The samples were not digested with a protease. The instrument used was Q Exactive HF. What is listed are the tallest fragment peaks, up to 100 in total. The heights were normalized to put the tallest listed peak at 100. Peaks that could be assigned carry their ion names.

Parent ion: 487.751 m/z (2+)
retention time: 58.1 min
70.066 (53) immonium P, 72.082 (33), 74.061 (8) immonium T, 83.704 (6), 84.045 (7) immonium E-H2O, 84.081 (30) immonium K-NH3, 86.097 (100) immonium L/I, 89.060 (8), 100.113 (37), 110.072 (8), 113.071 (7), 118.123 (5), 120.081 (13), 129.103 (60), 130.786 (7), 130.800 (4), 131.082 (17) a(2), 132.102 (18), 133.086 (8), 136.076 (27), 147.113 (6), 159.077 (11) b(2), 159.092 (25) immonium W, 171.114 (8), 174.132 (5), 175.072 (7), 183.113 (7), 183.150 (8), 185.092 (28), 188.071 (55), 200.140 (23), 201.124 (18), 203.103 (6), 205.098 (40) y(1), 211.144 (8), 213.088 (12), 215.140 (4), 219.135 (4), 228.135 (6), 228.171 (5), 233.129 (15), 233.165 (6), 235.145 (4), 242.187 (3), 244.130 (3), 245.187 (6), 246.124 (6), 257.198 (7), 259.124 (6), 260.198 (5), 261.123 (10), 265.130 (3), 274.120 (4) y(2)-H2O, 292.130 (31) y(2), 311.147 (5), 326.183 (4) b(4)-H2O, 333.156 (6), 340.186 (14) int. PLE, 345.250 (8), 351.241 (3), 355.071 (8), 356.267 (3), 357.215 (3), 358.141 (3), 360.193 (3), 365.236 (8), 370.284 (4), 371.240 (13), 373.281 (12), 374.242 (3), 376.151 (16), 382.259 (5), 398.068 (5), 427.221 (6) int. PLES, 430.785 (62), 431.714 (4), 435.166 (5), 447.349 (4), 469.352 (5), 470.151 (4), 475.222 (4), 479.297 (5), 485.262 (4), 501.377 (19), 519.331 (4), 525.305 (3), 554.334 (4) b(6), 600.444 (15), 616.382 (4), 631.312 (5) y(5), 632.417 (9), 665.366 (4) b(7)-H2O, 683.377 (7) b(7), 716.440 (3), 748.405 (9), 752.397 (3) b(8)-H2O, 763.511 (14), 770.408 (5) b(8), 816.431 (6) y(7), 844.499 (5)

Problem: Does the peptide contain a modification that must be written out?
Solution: Modifications to report: none.

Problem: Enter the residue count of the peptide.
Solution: 9 amino acid residues.

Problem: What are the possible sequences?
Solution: GTGKPLESW
Assignment confidence: high
Also possible: nothing close

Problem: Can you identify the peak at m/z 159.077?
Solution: At m/z 159.077: b(2), corresponding to the first 2 residues (GT), charge 1+.